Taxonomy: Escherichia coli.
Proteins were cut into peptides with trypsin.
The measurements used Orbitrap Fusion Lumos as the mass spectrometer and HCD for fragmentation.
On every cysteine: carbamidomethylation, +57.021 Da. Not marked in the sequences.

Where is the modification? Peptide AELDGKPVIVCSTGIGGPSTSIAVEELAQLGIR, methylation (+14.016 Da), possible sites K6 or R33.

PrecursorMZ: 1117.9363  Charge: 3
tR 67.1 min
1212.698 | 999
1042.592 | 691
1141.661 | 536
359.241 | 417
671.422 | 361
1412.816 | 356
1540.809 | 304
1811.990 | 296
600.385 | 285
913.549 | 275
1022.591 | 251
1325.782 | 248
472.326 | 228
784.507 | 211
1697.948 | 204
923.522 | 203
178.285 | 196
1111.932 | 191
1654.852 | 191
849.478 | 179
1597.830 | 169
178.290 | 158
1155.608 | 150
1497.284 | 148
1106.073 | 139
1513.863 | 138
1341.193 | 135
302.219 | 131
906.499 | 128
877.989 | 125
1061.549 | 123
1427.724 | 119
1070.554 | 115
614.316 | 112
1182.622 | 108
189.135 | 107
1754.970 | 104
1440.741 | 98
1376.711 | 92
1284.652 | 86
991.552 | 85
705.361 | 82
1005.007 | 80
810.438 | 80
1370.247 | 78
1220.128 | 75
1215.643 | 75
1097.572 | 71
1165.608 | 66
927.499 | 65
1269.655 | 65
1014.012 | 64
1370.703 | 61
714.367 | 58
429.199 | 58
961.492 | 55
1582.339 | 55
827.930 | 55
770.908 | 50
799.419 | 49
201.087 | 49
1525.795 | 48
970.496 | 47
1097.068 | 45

So it is R33: AELDGKPVIVCSTGIGGPSTSIAVEELAQLGIR[+14.0157]. R33 accounts for y9+ at 1042.592, y10+ at 1141.661 and y11+ at 1212.698, which K6 cannot do.

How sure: probable, 90%
Interpreted peaks:
189.135: y1+
201.087: b2+
302.219: y2+
359.241: y3+
429.199: b4+
472.326: y4+
600.385: y5+
614.316: b6+
671.422: y6+
705.361: b14-H2O++
714.367: b14++
770.908: b15++
784.507: y7+
799.419: b16++
810.438: b8+
827.930: b17++
849.478: y16++
877.989: y17++
906.499: y18++
913.549: y8+
923.522: b9+
961.492: b20-H2O++
970.496: b20++
991.552: y20++
1005.007: b21-H2O++
1014.012: b21++
1022.591: b10+
1042.592: y9+
1061.549: b22-H2O++
1070.554: b22++
1097.068: b23-H2O++
1097.572: b23-H2O++ M+1
1106.073: b23++
1111.932: precursor-H2O+++
1141.661: y10+
1155.608: b24++
1165.608: y23++
1182.622: b11+
1212.698: y11+
1220.128: b25++
1269.655: b12+
1284.652: b26++
1325.782: y12+
1341.193: b27++
1370.703: b13+
1376.711: b28++
1412.816: y13+
1427.724: b14+
1440.741: b29++
1497.284: b30++
1513.863: y14+
1525.795: b31++
1540.809: b15+
1582.339: b32++
1597.830: b16+
1654.852: b17+
1697.948: y16+
1754.970: y17+
1811.990: y18+